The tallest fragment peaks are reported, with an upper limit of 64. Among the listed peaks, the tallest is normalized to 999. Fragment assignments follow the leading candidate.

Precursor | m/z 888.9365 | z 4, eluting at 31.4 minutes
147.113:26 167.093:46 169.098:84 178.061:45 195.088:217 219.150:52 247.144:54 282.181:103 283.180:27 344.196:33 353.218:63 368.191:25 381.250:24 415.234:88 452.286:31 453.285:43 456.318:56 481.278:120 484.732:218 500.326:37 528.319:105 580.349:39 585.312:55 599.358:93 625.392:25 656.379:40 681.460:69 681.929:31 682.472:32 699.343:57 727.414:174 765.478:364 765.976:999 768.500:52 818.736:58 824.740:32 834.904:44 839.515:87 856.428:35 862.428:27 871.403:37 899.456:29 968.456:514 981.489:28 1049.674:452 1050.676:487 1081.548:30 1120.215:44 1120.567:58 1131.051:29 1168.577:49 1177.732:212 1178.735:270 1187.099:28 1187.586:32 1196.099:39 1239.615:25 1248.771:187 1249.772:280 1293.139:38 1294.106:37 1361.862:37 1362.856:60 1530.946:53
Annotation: 585.312: y6 | 871.403: y9 +GDN | 968.456: y10 +P | 484.732: y10²⁺ | 1081.548: y11 +L | 1168.577: y12 +S | 1239.615: y13 +A | 1120.215: y32³⁺ | 195.088: b2 +GH | 834.904: b15²⁺ | 824.740: b23³⁺ | 1293.139: b24²⁺ +L | 862.428: b24³⁺ | 167.093: a2
Best hit: GHPGKLSEEMMRAMLKPDFSAASLPGDNPGANAR (90%)
Mods: none
Formula: C150H242N46O48S3
Theoretical neutral mass: 3551.7072 Da
Explained intensity: 20%
From protein: Redoxin domain protein (Amuc_0260, B2UMF4)
Stretches of unproven order: G1-H2, P3-L15, K16-A21, G26-N28, P29-R34
Probable second peptide in the scan: VFPAIAGAPALSPKPLVK, 2+, precursor 888.54. Ions: 147.113: y1 | 247.144: b2 | 344.196: b3 | 415.234: b4 | 456.318: y4 | 528.319: b5 | 599.358: b6 | 656.379: b7 | 727.414: b8 | 768.500: y7 | 1049.674: y10 | 1177.732: y12 | 1248.771: y13 | 1361.862: y14

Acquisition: Species of origin: Akkermansia muciniphila ATCC BAA-835. Enzymatic digestion was performed using trypsin. Instrument: Orbitrap Exploris 480, HCD.